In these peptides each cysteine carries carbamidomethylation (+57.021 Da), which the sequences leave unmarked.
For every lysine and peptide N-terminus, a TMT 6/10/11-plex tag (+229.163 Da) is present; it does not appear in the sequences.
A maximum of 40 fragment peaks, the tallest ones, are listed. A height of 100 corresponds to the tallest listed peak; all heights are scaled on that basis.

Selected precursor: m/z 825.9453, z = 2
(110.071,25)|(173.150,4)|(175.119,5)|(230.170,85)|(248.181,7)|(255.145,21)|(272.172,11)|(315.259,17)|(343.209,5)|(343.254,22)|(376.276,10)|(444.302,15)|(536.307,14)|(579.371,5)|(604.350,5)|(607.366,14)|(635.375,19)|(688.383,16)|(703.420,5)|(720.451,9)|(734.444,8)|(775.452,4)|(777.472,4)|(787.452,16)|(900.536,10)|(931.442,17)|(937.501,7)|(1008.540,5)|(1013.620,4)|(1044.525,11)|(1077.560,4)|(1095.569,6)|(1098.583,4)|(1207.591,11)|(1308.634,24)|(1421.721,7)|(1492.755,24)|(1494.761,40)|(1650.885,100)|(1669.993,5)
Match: LTYLGCASVNAPR - 0.99
PTMs: only the fixed ones | Molecular formula: C69[13C]4H120N19[15N]O21S | Intensity explained: 64% | Bond coverage: 11 of 12 | From protein: Rab GTPase-activating protein 1 (RABGAP1, Q9Y3P9) | Order not shown by the fragments: V9-N10
Labelled peaks: 175.12 = y1 | 230.17 = intact tag | 255.15 = y2-NH3 | 272.17 = y2 | 315.26 = a1 | 343.21 = y3 | 343.25 = b1 | 444.30 = b2 | 579.37 = a3 | 607.37 = b3 | 720.45 = b4 | 777.47 = b5 | 931.44 = y9 | 937.50 = b6 | 1008.54 = b7 | 1044.53 = y10 | 1077.56 = b8-H2O | 1095.57 = b8 | 1207.59 = y11 | 1308.63 = y12 | 1650.89 = precursor

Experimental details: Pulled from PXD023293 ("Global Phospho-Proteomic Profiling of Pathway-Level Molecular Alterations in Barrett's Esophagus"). This one is from Homo sapiens. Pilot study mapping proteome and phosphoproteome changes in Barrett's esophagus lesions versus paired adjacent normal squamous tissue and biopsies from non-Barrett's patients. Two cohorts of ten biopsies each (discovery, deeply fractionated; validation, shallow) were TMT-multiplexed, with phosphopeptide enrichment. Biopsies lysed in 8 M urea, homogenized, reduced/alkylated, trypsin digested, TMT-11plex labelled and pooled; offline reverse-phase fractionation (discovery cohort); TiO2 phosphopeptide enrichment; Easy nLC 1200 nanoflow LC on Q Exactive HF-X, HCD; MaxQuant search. Sample conditions: material: esophageal biopsy; multiplexed: Barrett's esophagus, paired adjacent normal and non-Barrett's control biopsies. The digest was prepared with trypsin. What were the spectra measured on? Q Exactive HF-X. Multiply charged fragments may be listed at their singly charged m/z, since the data were charge-deconvoluted.